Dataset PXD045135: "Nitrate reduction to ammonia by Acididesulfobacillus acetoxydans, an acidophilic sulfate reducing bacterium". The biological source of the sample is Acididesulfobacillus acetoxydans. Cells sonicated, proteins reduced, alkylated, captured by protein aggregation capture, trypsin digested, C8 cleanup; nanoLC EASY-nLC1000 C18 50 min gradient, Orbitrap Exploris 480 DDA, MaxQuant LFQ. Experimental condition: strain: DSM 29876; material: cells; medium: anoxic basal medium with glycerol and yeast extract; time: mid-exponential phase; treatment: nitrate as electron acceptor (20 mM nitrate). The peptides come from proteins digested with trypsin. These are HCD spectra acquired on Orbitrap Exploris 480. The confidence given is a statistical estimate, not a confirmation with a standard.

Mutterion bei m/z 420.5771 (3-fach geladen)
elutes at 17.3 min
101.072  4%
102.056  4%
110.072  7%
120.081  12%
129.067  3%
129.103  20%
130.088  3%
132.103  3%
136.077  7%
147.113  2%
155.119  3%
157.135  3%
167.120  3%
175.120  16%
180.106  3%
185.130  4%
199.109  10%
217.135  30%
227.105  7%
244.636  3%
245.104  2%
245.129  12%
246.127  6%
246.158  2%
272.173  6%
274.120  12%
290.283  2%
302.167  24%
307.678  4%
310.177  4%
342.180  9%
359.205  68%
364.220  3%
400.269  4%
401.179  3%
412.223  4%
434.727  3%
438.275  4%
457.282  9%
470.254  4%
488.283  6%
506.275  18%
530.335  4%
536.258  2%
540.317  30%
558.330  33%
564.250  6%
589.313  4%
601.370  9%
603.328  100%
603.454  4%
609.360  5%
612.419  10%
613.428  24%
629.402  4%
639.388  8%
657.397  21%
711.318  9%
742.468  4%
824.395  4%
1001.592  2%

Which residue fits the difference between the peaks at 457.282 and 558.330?
Difference 101.048, in line with threonine (T) (residue mass 101.048).

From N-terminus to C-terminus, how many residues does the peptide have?
12 residues long.

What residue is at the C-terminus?
Arginine, R.

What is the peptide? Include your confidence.
KSLGATVPFPSR (firm)

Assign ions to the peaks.
ion	m/z
int(GA-CO)	101.072
imm(F)	120.081
int(GA)	129.067
y1	175.120
y3^2	180.106
b2-NH3	199.109
y4-H2O^2	244.636
y2-NH3	245.129
y5^2	302.167
y3-NH3	342.180
y3	359.205
b5	457.282
y4	506.275
a6	530.335
b6-H2O	540.317
b6	558.330
y5	603.328
a7	629.402
b7-H2O	639.388
b7	657.397
Probable co-eluting peptide: DREYFLKYK, charge 3, m/z 421.22; its peaks: y1 147.113, y2 310.177, b3 401.179, y3 438.275, b5 711.318, b6 824.395